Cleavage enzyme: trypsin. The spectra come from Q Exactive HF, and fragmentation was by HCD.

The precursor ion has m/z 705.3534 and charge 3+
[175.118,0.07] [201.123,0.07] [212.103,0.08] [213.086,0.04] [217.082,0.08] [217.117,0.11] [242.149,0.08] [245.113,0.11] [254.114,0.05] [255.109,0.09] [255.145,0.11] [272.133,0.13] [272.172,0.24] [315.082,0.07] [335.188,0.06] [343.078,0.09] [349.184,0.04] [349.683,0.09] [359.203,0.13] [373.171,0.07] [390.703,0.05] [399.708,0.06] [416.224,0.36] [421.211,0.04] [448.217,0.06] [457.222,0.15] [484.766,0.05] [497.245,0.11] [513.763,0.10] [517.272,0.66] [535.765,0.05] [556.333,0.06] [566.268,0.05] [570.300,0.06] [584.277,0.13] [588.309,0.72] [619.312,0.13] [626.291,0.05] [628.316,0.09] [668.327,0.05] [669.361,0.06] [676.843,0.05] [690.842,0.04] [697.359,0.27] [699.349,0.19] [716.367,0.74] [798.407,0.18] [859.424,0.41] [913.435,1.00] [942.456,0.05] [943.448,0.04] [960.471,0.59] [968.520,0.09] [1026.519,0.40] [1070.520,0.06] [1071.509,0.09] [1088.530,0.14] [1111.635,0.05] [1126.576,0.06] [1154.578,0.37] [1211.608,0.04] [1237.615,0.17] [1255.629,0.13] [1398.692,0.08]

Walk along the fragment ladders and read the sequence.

The precursor's neutral mass is 2113.038 Da, given m/z 705.3534 and charge 3+.

y series (read from the C-terminus; start 19.018, water plus a proton):
y1 175.118: +156.100 = R
y2 272.172: +97.054 = P
y3 359.203: +87.031 = S
y4 416.224: +57.021 = G
y5 517.272: +101.048 = T
y6 588.309: +71.037 = A
y7 716.367: +128.058 = Q
y8 859.424: +143.057 = E(+14.02)
y9 960.471: +101.047 = T
y10 1088.530: +128.059 = Q
Step from the last y ion to MH+: 1025.52 = an unread stretch

The b-ion series, read from the N-terminus, with a start of 1.007 (one proton):
b2 272.133: +271.126 = a gap that fits D + R (order open)
b4 497.245: +225.112 = a gap that fits P + Q (order open)
b5 584.277: +87.032 = S
b6 697.359: +113.082 = L/I
b7 798.407: +101.048 = T
b8 913.435: +115.028 = D
b9 1026.519: +113.084 = L/I
b10 1154.578: +128.059 = Q
b11 1255.629: +101.051 = T
b12 1398.692: +143.063 = E(+14.02)

What the steps support is <gap 271.126><gap 225.112>SLTDLQTE(me)QATGSPR; they leave the rest open. L = Leu or Ile.

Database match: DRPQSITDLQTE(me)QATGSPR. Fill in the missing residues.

DR weighs 271.128, for the gap of 271.126.
PQ weighs 225.111, for the gap of 225.112.
Total: 2113.040 Da calculated, 2113.038 Da from the precursor.

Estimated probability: 90%
Peak labels:
m/z 175.118: y1
m/z 272.172: y2
m/z 359.203: y3
m/z 416.224: y4
m/z 517.272: y5
m/z 588.309: y6
m/z 716.367: y7
m/z 859.424: y8
m/z 960.471: y9
m/z 1088.530: y10
m/z 272.133: b2
m/z 497.245: b4
m/z 584.277: b5
m/z 697.359: b6
m/z 349.184: b6²⁺
m/z 798.407: b7
m/z 399.708: b7²⁺
m/z 913.435: b8
m/z 457.222: b8²⁺
m/z 1026.519: b9
m/z 513.763: b9²⁺
m/z 1154.578: b10
m/z 1255.629: b11
m/z 628.316: b11²⁺
m/z 1398.692: b12
m/z 255.145: y2-NH3
m/z 570.300: y6-H2O
m/z 349.683: y7-H2O²⁺
m/z 421.211: y8-H2O²⁺
m/z 942.456: y9-H2O
m/z 943.448: y9-NH3
m/z 1070.520: y10-H2O
m/z 1071.509: y10-NH3
m/z 535.765: y10-H2O²⁺
m/z 255.109: b2-NH3
m/z 566.268: b5-H2O
m/z 390.703: b7-H2O²⁺
m/z 448.217: b8-H2O²⁺
m/z 1237.615: b11-H2O
m/z 619.312: b11-H2O²⁺
m/z 690.842: b12-H2O²⁺
m/z 669.361: a6
m/z 1126.576: a10
m/z 699.349: parent-H2O³⁺
m/z 201.123: int SI
m/z 217.082: int TD
m/z 217.117: int TE(me)-CO
m/z 242.149: int LQ
m/z 245.113: int TE(me)
m/z 373.171: int QTE(me)